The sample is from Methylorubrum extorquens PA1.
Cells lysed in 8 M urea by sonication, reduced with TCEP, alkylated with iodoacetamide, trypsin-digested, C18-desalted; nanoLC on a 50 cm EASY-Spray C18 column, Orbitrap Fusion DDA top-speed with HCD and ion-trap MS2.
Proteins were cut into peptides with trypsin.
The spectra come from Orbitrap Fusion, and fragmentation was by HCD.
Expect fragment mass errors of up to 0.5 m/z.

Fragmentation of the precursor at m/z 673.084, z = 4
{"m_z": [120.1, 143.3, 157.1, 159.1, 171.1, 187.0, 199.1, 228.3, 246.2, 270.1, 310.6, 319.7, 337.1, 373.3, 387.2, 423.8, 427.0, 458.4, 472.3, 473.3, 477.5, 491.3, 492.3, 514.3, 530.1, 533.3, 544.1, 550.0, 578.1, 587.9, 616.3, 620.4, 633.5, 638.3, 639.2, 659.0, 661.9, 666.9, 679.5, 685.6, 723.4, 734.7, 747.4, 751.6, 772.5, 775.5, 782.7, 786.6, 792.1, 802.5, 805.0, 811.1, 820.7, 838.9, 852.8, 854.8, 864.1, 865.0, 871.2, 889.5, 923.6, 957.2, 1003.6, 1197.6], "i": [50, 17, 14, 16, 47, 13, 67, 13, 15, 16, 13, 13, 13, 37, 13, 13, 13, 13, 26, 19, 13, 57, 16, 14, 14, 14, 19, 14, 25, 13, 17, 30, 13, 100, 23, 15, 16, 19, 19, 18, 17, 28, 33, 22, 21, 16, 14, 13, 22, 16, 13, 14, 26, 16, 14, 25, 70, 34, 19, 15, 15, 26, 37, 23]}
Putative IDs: {"VVVSTYQSVSGAGKEAMDELFSQTR": 0.90}
Mods: none | Chemical formula: C115H185N31O41S | Share of listed intensity explained: 41% | Backbone bonds with an ion: 8 of 24 | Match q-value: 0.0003 | Measured neutral mass: 2688.307 Da
Fragment assignments:
* 120.1 = immonium F
* 171.1 = a2
* 199.1 = b2
* 246.2 = y4++
* 319.7 = y5++
* 387.2 = y3-NH3
* 491.3 = y4
* 492.3 = y4 isotope
* 638.3 = y5
* 639.2 = y5 isotope
* 751.6 = y6
* 782.7 = b16++ or y14-H2O++
* 820.7 = y15++
* 838.9 = b17-H2O++
* 864.1 = y16++
* 957.2 = y18++
* 1197.6 = y10